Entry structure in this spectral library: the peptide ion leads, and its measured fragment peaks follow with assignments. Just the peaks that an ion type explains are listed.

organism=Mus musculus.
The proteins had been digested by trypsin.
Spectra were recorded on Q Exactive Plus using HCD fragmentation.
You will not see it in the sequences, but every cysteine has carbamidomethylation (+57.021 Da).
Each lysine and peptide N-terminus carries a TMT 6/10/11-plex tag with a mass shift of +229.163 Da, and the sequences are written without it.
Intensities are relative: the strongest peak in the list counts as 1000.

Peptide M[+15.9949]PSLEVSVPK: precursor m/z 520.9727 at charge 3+
  473.327;1000 y(2)
  376.274;329 y(1)
  230.169;323 intact tag
  237.167;233 y(2)(2+)
  803.413;222 b(5)
  674.372;160 b(4)
  377.204;150 b(1)
  739.415;145 b(5)-CH4SO
  102.055;130 imm. E
  561.289;106 b(3)
  971.505;81 b(7)-H2O
  610.375;60 b(4)-CH4SO
  543.278;44 b(3)-H2O
  659.429;35 y(4)
  243.133;35 int LE
  497.289;31 b(3)-CH4SO
Reliability: 0.99

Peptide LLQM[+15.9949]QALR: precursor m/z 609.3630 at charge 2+
  577.363;1000 p-CH4SO(2+)
  230.169;231 intact tag
  175.118;199 y(1)
  343.252;121 b(1)
  584.394;104 b(3)
  315.257;87 a(1)
  456.335;76 b(2)
  811.474;66 y(7)-CH4SO
  158.092;56 y(1)-NH3
  866.523;52 b(6)-CH4SO
  795.489;46 b(5)-CH4SO
  556.397;34 a(3)
  698.390;33 y(6)-CH4SO
  101.071;30 imm. Q
  487.295;30 y(4)
  667.430;29 b(4)-CH4SO
  428.341;23 a(2)
  288.201;22 y(2)
  359.238;22 y(3)
Reliability: 0.99

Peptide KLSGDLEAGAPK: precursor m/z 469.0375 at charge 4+
  480.298;1000 b(5)(2+)
  473.327;673 y(2)
  601.360;637 b(7)(2+)
  376.274;480 y(1)
  237.167;469 y(2)(2+)
  536.840;307 b(6)(2+)
  230.169;247 intact tag
  665.390;244 b(9)(2+)
  636.880;166 b(8)(2+)
  145.060;91 int SG
  102.055;80 imm. E
  592.355;38 b(7)-H2O(2+)
  117.066;25 int SG-CO
Reliability: 0.99